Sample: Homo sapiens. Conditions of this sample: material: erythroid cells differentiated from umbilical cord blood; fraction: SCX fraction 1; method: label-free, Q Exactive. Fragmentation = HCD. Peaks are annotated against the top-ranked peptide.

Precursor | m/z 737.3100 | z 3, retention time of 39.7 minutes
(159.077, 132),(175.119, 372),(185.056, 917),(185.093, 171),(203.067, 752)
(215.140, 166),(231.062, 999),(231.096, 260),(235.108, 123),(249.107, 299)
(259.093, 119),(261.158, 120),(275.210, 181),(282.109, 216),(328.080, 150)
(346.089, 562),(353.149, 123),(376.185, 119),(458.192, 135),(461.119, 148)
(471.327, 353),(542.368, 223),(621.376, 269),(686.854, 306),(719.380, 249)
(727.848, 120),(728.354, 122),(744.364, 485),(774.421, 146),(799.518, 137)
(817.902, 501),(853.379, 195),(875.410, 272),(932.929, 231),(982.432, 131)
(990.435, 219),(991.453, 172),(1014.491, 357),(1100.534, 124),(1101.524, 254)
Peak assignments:
275.210 → y(2) +KK
471.327 → y(4) +PV
542.368 → y(5) +A
799.518 → y(7) +EK
686.854 → y(12)++
744.364 → y(13)++ +D
817.902 → y(14)++ +F
875.410 → y(15)++ +D
932.929 → y(16)++ +D
990.435 → y(17)++ +D
231.062 → b(2) +DD
346.089 → b(3) +D
461.119 → b(4) +D
328.080 → b(3)-H2O
203.067 → a(2)
231.096 → internal EE-CO
259.093 → internal EE
Putative IDs:
1. DDDDDFDDEEAEEKAPVKK [99%]
Modifications: none
Calculated monoisotopic mass: 2208.9182 Da
Matched intensity: 54%
Backbone bonds with an ion: 10 of 18
Protein: Nucleophosmin (NPM1, P06748)
Position in protein: 176-194
Precursor neutral mass: 2208.908 Da
Order not fixed by the main ion series: D8-E12, E13-K14, P16-V17